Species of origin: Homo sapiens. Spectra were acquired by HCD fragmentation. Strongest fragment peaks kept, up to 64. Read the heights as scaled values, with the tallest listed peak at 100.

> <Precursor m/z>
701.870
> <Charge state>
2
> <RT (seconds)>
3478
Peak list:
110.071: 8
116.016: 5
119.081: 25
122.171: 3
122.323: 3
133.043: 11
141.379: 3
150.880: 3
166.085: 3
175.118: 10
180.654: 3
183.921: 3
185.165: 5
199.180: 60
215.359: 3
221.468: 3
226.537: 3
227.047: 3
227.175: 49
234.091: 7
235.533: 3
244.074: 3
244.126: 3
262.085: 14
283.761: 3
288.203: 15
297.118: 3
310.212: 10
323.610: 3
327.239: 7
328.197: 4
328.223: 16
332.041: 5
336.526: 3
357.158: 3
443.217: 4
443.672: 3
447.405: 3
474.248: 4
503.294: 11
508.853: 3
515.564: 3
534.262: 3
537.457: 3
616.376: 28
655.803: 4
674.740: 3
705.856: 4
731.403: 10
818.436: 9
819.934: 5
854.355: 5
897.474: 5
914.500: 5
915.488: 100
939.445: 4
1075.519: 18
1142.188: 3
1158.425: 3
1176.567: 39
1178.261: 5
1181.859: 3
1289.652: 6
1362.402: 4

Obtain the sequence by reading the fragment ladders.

The neutral mass of the precursor (m/z 701.870, 2+) is 1401.725 Da.

y fragments, read from the C-terminus, starting with one water and one proton (19.018):
y1 175.118: +156.100 = R
y2 288.203: +113.085 = L/I
y? 503.294: +215.091 = a gap that fits N + T, or Q + S (order open)
y? 616.376: +113.082 = L/I
y? 731.403: +115.027 = possibly D
y? 818.436: +87.033 = S
y? 915.488: +97.052 = P
y? 1075.519: +160.031 = C(+57.02)
y? 1176.567: +101.048 = T
y? 1289.652: +113.085 = L/I
The last y ion falls 113.08 short of MH+, which corresponds to L/I

b ladder, starting at 1.007 for a proton, read from the N-terminus:
b2 227.175: +226.168 = possibly L/I + L/I
b3 328.223: +101.048 = T

That gives LLTC[+57.0215]PS<gap 115.027>L<gap 215.091>LR; these steps do not settle the rest. L stands for leucine or isoleucine, which have the same mass.

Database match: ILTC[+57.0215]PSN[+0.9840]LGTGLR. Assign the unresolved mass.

115.027 Da is N[+0.9840], whose residues add up to 115.027.
215.091 Da is GTG, whose residues add up to 215.091.
Its calculated mass is 1401.729 Da, and the precursor gives 1401.725.

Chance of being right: 0.99
Labelled peaks: 175.118 (y_1), 288.203 (y_2), 503.294 (y_5), 616.376 (y_6), 731.403 (y_7), 818.436 (y_8), 915.488 (y_9), 1075.519 (y_10), 1176.567 (y_11), 1289.652 (y_12), 227.175 (b_2), 328.223 (b_3), 328.197 (y_3-17), 897.474 (y_9-18), 310.212 (b_3-18), 199.180 (a_2), 234.091 (int(TC[+57.0215]-28)), 244.074 (int(TC[+57.0215]-18)), 262.085 (int(TC[+57.0215])), 133.043 (C(cam) immonium)